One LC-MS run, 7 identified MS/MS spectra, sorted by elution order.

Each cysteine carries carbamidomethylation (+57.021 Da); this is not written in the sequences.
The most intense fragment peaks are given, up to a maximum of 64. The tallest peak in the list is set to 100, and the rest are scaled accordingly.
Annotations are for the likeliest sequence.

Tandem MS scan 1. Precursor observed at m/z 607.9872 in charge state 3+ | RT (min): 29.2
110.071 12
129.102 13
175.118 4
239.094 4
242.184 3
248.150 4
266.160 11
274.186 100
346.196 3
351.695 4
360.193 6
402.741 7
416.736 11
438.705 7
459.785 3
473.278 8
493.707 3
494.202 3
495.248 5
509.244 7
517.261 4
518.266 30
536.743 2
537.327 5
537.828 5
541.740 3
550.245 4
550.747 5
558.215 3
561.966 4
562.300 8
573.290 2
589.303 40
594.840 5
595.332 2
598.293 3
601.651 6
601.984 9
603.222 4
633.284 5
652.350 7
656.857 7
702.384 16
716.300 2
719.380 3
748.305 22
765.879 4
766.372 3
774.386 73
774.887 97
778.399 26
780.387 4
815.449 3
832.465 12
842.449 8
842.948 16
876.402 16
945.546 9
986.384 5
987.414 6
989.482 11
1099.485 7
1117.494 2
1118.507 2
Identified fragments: y1 at 175.118, y2 at 274.186, y5 at 633.284, y6 at 748.305, y7 at 876.402, y7++ at 438.705, y8 at 989.482, y8++ at 495.248, y11++ at 656.857, y13++ at 778.399, y14++ at 842.449, y14+++ at 561.966, b2 at 266.160, b4 at 509.244, b6 at 719.380, b6++ at 360.193, b7 at 832.465, b7++ at 416.736, b8 at 945.546, b8++ at 473.278, b9++ at 537.327, b10++ at 594.840, b11++ at 652.350, b13++ at 774.386, b2-H2O at 248.150, b13-NH3++ at 765.879, prec-H2O+++ at 601.651, prec-NH3+++ at 601.984, internal IK at 242.184, immonium H at 110.071, b9++ isotope at 537.828, y14+++ isotope at 562.300, b13++ isotope at 774.887, y14++ isotope at 842.948
Possible sequences: {"HKNEPLIIKDDEDVR isolated at M+1": "very likely"}

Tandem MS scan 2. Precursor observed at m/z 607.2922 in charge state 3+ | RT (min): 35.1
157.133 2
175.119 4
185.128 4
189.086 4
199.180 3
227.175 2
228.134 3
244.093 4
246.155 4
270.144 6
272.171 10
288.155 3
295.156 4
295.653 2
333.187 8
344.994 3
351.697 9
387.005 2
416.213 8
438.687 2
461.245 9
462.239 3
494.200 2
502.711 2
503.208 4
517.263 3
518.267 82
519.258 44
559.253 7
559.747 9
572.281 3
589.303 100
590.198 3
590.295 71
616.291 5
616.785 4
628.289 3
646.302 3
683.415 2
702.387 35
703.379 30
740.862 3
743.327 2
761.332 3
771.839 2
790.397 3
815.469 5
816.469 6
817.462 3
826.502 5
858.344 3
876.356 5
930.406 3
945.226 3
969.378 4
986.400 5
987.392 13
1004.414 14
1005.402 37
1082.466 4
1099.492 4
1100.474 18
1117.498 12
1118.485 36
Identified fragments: y1 at 175.119, y2 at 246.155, y3 at 333.187, y4 at 461.245, y5 at 518.267, y6 at 589.303, y6++ at 295.156, y7 at 702.387, y7++ at 351.697, y8 at 815.469, b2 at 189.086, b3 at 288.155, b4 at 416.213, b5 at 517.263, b6 at 646.302, b7 at 761.332, b8 at 876.356, b9 at 1004.414, b10 at 1117.498, y6-NH3 at 572.281, b3-H2O at 270.144, b6-H2O at 628.289, b8-H2O at 858.344, b9-H2O at 986.400, b9-NH3 at 987.392, b10-H2O at 1099.492, b10-NH3 at 1100.474, internal IA-CO at 157.133, internal IA at 185.128, internal LI-CO at 199.180, internal LI at 227.175, internal VQ at 228.134, internal DQ at 244.093, y8 isotope at 816.469
Possible sequences: {"TSVQTEDDQLIAGQSAR isolated at M+1": "very likely", "TSVQTEDDQ[+0.9840]LIAGQSAR": "long shot"}
Either deamidation, or the instrument picked a heavier isotope.

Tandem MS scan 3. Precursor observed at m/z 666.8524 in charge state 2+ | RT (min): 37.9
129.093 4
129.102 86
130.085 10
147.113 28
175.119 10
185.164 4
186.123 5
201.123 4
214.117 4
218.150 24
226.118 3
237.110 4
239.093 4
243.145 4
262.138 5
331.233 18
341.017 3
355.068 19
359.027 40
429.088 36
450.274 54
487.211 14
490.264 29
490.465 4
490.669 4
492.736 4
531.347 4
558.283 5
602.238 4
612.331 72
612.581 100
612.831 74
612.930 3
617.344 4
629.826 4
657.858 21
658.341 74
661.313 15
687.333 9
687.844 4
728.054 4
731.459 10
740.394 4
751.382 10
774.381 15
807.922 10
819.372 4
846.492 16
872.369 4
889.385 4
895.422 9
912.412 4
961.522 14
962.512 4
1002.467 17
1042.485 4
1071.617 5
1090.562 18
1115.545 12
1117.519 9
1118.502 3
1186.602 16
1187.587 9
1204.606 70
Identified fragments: y1 at 147.113, y2 at 218.150, y3 at 331.233, y5 at 531.347, y7 at 731.459, y8 at 846.492, y9 at 961.522, y10 at 1090.562, y11 at 1204.606, b2 at 243.145, b4 at 487.211, b5 at 602.238, b8 at 889.385, b9 at 1002.467, b10 at 1115.545, b10++ at 558.283, b11 at 1186.602, y1-H2O at 129.102, y1-NH3 at 130.085, y2-NH3 at 201.123, y11-NH3 at 1187.587, b2-NH3 at 226.118, b8-NH3 at 872.369, b9-H2O++ at 492.736, prec-H2O++ at 657.858, prec-NH3++ at 658.341
Possible sequences: {"KNEDN[+0.9840]SLSILAK": "near certain"}

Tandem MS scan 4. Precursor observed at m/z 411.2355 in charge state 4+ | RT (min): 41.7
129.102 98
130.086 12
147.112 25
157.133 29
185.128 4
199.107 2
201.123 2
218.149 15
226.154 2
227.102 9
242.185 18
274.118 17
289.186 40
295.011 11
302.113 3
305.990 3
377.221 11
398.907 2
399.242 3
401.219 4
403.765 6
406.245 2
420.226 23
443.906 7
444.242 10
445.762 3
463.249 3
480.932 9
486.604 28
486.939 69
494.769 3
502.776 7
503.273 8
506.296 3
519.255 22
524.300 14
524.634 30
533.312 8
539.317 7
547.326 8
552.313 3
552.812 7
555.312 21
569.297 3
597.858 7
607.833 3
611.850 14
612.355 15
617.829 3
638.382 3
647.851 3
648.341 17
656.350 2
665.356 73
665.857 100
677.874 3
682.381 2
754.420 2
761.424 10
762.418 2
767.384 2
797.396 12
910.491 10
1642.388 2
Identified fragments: y1 at 147.112, y2 at 218.149, y3 at 289.186, y4 at 420.226, y5 at 533.312, y6 at 648.341, y7 at 761.424, y9++ at 502.776, y10++ at 552.313, y12++ at 665.356, y12+++ at 443.906, y13+++ at 486.604, y14+++ at 524.300, b2 at 185.128, b5 at 539.317, b6 at 638.382, b10++ at 555.312, b11++ at 611.850, y1-H2O at 129.102, y1-NH3 at 130.086, y2-NH3 at 201.123, y12-H2O++ at 656.350, a2 at 157.133, internal PE-CO at 199.107, internal KP at 226.154, internal PE at 227.102, internal LK at 242.185, y12+++ isotope at 444.242, b11++ isotope at 612.355, y12++ isotope at 665.857
Possible sequences: {"ALKPEVDKLN[+0.9840]IMAAK": "near certain"}

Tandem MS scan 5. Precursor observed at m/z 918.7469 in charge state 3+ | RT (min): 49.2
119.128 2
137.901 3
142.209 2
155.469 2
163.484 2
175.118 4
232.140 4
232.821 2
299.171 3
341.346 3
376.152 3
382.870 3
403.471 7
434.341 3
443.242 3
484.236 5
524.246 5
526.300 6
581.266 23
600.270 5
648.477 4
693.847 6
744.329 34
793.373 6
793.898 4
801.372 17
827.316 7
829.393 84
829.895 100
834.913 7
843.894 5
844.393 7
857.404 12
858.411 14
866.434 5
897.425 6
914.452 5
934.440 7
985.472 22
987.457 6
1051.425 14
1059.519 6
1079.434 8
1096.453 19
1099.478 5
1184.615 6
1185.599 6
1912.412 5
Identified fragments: y1 at 175.118, y2 at 232.140, y4 at 524.246, y5 at 581.266, y6 at 744.329, y7 at 857.404, y8 at 985.472, y10 at 1185.599, y14++ at 829.393, b4 at 484.236, internal PYD at 376.152, y14++ isotope at 829.895
Possible sequences: {"[+42.0106]-IQEADNDPTAPPYDSIQIYGYEGR": "very likely"}

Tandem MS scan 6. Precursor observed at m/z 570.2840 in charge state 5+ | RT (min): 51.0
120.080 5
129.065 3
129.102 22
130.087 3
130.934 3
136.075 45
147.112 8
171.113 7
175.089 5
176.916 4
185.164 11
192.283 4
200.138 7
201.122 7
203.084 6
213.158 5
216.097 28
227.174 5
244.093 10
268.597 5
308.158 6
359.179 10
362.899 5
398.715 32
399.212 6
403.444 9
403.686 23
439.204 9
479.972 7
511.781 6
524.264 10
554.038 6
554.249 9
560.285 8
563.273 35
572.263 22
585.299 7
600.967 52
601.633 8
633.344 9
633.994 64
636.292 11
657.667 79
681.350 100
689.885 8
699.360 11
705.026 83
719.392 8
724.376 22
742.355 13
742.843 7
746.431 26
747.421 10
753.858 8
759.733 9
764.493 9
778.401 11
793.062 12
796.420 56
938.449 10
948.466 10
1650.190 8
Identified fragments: y1 at 147.112, y5 at 681.350, y6 at 778.401, y13+++ at 563.273, y14+++ at 600.967, y15+++ at 633.994, y16+++ at 657.667, y18+++ at 705.026, y20+++ at 793.062, b2 at 244.093, b6 at 572.263, y1-H2O at 129.102, y1-NH3 at 130.087, b6-H2O at 554.249, a2 at 216.097, internal VA at 171.113, internal VL-CO at 185.164, internal VL at 213.158, immonium F at 120.080, immonium Y at 136.075
Possible sequences: {"NEGVATYAAAVLFRM[+15.9949]SEDKPQDYKK": "very likely"}

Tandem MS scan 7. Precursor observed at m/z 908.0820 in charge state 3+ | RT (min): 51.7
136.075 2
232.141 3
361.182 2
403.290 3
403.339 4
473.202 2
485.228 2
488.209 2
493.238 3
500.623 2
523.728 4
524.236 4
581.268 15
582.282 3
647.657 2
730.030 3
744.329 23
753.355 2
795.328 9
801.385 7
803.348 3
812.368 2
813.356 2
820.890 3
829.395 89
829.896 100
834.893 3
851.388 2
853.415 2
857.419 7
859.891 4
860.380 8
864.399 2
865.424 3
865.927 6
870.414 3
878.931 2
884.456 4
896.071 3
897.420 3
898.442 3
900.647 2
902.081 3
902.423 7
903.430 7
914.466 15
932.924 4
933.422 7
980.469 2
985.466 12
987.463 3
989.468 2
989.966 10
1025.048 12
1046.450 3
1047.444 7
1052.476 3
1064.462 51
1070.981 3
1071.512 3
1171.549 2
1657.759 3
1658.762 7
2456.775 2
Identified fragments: y2 at 232.141, y3 at 361.182, y4 at 524.236, y5 at 581.268, y6 at 744.329, y7 at 857.419, y8 at 985.466, y8++ at 493.238, y14 at 1657.759, y14++ at 829.395, y21++ at 1171.549, b7 at 795.328, b10 at 1064.462, b17++ at 932.924, b18++ at 989.468, b19++ at 1070.981, y14-NH3++ at 820.890, b9-H2O++ at 488.209, b10-H2O at 1046.450, b10-NH3 at 1047.444, b10-H2O++ at 523.728, b15-H2O++ at 803.348, b16-H2O++ at 859.891, b16-NH3++ at 860.380, b18-H2O++ at 980.469, prec-NH3+++ at 902.081, internal PPYD at 473.202, immonium Y at 136.075, y14++ isotope at 829.896, prec-NH3+++ isotope at 902.423, b17++ isotope at 933.422, b18++ isotope at 989.966, y14 isotope at 1658.762
Possible sequences: {"LHEADNDPTAPPYDSIQIYGYEGR isolated at M+1": "very likely"}

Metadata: Sample origin: Homo sapiens. Digestion was done with trypsin. Fragmentation used: HCD.